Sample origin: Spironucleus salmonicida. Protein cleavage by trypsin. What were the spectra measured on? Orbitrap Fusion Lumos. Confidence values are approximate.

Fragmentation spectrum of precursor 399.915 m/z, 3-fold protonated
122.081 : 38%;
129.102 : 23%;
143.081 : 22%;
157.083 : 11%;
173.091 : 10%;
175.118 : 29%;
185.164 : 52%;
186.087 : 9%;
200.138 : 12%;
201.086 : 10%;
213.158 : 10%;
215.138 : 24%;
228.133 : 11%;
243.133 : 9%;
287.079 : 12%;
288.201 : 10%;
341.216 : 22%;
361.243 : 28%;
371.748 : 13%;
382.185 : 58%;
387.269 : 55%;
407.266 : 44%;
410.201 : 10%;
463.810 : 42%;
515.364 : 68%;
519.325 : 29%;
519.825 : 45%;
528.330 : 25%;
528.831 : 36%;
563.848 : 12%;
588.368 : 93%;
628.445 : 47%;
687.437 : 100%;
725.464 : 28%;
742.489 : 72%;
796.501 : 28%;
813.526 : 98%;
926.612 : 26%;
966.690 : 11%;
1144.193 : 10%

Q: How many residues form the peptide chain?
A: Length: 11 residues.

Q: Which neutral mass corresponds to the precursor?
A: 1196.723 Da, which is the difference m/z − 1.00728 multiplied by 3.

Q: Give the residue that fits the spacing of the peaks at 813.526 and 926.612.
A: They sit 113.086 apart, and that matches leucine or isoleucine (L/I) (residue mass 113.084).

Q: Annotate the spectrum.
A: {"143.081": "b2", "173.091": "int. AE-28", "175.118": "y1", "185.164": "int. VI-28", "186.087": "int. AN", "200.138": "int. NL-28", "201.086": "int. AE", "213.158": "int. VI", "215.138": "int. EL-28", "228.133": "int. NL", "243.133": "int. EL", "288.201": "y2", "371.748": "y6^2+", "387.269": "y3", "407.266": "y7^2+", "463.810": "y8^2+", "515.364": "y4", "519.325": "y9-18^2+", "528.330": "y9^2+", "563.848": "y10^2+", "628.445": "y5", "725.464": "y6-17", "742.489": "y6", "796.501": "y7-17", "813.526": "y7", "926.612": "y8"}

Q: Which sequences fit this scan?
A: AAELANLKVIR
Probability: 99%

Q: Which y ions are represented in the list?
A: y1, y2, y3, y4, y5, y6, y7, y8, y9 and y10.

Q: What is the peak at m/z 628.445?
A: At m/z 628.445 the ion is y5, which denotes the last 5 residues (LKVIR), charge 1+.

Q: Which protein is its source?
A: Chaperone protein DnaK (SS50377_17850, K7R1G9), residues 147 to 157.

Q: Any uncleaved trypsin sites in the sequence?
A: It contains 1, located after K8.